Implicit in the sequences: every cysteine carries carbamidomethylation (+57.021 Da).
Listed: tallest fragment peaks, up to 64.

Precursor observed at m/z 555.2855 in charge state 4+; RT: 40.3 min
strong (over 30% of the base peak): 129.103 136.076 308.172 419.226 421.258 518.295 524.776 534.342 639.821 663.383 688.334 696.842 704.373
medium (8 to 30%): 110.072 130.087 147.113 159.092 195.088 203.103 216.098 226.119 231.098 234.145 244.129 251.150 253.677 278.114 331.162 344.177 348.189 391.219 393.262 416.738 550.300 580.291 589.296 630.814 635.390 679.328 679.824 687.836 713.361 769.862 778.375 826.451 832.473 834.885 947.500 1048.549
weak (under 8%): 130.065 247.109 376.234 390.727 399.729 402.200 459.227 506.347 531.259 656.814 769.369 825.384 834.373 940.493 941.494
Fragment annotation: y1 +K (147.113); y2 +S (234.145); y3 +N (348.189); y4 +A (419.226); y5 +V (518.295); y6 +W (704.373); y7 +K (832.473); y7^2 (416.738); y8 +D (947.500); y9 +T (1048.549); y9^2 (524.776); y10^2 +E (589.296); y11^2 +T (639.821); y12^2 +N (696.842); y13^2 +Y (778.375); b3 +LGH (308.172); b4 +I (421.258); b5 +L (534.342); b6 +E (663.383); b7 +Y (826.451); b8 +N (940.493); y1-H2O (129.103); y1-NH3 (130.087); y3-NH3 (331.162); y4-NH3 (402.200); y6-NH3^2 (344.177); y10-H2O^2 (580.291); y11-H2O^2 (630.814); y12-H2O^2 (687.836); y12-NH3^2 (688.334); y13-H2O^2 (769.369); y13-NH3^2 (769.862); a4 (393.262); a5 (506.347); a6 (635.390); int. GH (195.088); int. TE-CO (203.103); int. NT (216.098); int. TE (231.098); int. DK (244.129); int. HI (251.150); int. YN (278.114); int. TDKW (531.259); imm H (110.072); imm Y (136.076); imm W (159.092); b8 13C (941.494)
Peptide: LGHILEYNTETDKWVANSK
Estimated confidence: 99%
Modifications: none; Elemental formula: C99H152N26O32; Precursor error: +2.8 ppm; Matched intensity: 87%; Bond coverage: 16 of 18; Protein match: Kelch-like protein 7 (KLHL7, Q8IXQ5); Location: 542-560; Organism: Homo sapiens; Precursor neutral mass: 2217.113 Da; Residues the ladder does not order: L1-H3

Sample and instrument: The sample comes from Homo sapiens. Proteolysis was carried out with trypsin. The spectra were recorded with HCD fragmentation.